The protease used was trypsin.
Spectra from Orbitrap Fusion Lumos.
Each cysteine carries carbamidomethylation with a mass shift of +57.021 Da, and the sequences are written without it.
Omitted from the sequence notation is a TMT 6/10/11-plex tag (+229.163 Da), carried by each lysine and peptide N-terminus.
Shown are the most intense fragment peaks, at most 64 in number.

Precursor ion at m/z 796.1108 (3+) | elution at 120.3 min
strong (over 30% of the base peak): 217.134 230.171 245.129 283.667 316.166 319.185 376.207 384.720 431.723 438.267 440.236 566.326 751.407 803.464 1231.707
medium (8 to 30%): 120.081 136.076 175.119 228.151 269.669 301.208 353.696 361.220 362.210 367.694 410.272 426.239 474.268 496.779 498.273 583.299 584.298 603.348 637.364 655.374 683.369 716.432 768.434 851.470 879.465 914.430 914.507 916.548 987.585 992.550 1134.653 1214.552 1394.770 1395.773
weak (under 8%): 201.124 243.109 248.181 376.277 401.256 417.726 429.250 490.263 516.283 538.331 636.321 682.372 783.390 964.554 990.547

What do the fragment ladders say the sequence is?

A neutral mass of 2385.311 Da follows from the precursor at m/z 796.1108 with charge 3+.

The y ladder begins at 19.018 (water plus a proton) and is read from the C-terminus:
y1 175.119: +156.101 = R
y3 361.220: +186.101 = a mass that would fit S + V
y4 490.263: +129.043 = E
y5 603.348: +113.085 = L/I
y6 716.432: +113.084 = L/I
y7 803.464: +87.032 = S
y8 916.548: +113.084 = L/I
y9 987.585: +71.037 = A
y10 1134.653: +147.068 = F
y11 1231.707: +97.054 = P
y12 1394.770: +163.063 = Y
What remains between the final y ion and the whole peptide (MH+)? 991.55 = an unassigned stretch

From a start of one proton (1.007), the b ions read from the N-terminal end:
b1 301.208: +300.201 = A with the terminal +229.16
b2 438.267: +137.059 = H
b3 566.326: +128.059 = Q
b4 637.364: +71.038 = A
b5 751.407: +114.043 = N
b6 879.465: +128.058 = Q
b7 992.550: +113.085 = L/I

From these steps alone: AHQANQLYPFALSLLE[gap 186.101]R. L is written for L/I.

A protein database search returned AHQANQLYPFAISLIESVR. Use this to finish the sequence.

186.101: SV, 186.100 by calculation
Total: 2385.301 Da calculated, 2385.311 Da from the precursor.

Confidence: near certain, 99%
Matched peaks:
* 120.08 = imm F
* 136.08 = imm Y
* 175.12 = y1
* 201.12 = IS internal
* 217.13 = PF-CO internal
* 230.17 = cleaved tag
* 243.11 = NQ internal
* 245.13 = PF internal
* 283.67 = b3^2+
* 301.21 = b1
* 316.17 = PFA internal
* 319.19 = b4^2+
* 361.22 = y3
* 367.69 = b5-NH3^2+
* 376.21 = b5^2+
* 410.27 = a2
* 429.25 = PFAI internal
* 431.72 = b6-NH3^2+
* 438.27 = b2
* 440.24 = b6^2+
* 490.26 = y4
* 496.78 = b7^2+
* 516.28 = PFAIS internal
* 538.33 = a3
* 566.33 = b3
* 603.35 = y5
* 637.36 = b4
* 716.43 = y6
* 751.41 = b5
* 803.46 = y7
* 851.47 = a6
* 879.47 = b6
* 916.55 = y8
* 964.55 = a7
* 987.59 = y9
* 992.55 = b7
* 1134.65 = y10
* 1231.71 = y11
* 1394.77 = y12
* 1395.77 = y12 M+1
Apparently also in the isolation window: NYEFMWNPHLGYILTCPSNLGTGLR [z=4] - b3 636.32, b4 783.39, b5 914.43, y9 914.51, b7 1214.55